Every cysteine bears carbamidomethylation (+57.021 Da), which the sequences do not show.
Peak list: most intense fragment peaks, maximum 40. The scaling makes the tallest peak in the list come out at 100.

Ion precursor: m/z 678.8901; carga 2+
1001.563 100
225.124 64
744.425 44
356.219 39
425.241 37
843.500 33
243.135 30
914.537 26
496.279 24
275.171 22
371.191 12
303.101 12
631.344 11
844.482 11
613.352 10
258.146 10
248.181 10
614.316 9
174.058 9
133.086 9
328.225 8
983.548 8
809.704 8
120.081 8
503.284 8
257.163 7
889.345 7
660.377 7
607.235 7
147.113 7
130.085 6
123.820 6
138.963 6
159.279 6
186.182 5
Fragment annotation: 147.113 -> y_1 +K | 275.171 -> y_2 +Q | 503.284 -> y_4 +EV | 631.344 -> y_5 +Q | 744.425 -> y_6 +L | 843.500 -> y_7 +V | 914.537 -> y_8 +A | 1001.563 -> y_9 +S | 243.135 -> b_2 +[+42.0106]-SL | 356.219 -> b_3 +L | 613.352 -> b_6 +SAV | 983.548 -> b_9 +LQE | 130.085 -> y_1-NH3 | 257.163 -> y_2-H2O | 258.146 -> y_2-NH3 | 614.316 -> y_5-NH3 | 225.124 -> b_2-H2O | 425.241 -> b_4-H2O | 496.279 -> b_5-H2O | 328.225 -> a_3 | 371.191 -> int LQE
Plausible peptides:
- [+42.0106]-SLLSAVLQEVQK (prob. 99%)
Calculated monoisotopic mass: 1355.7660 Da
Precursor mass error: -0.3 ppm
Bond coverage: 10 of 11
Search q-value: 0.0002
Observed mass: 1355.766 Da
Order not shown by the fragments: S1-L2

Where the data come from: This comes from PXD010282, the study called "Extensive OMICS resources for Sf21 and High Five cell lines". The study covers Spodoptera frugiperda and Trichoplusia ni. Recorded for this sample: strain: High Five; material: cells; extract: tryptic peptides, high pH reversed-phase prefractionated; method: MaxQuant Andromeda peak list, HCD FTMS. Digestion of the proteins employed trypsin. Fragment peaks have been charge-reduced to 1+ wherever their charge could be determined.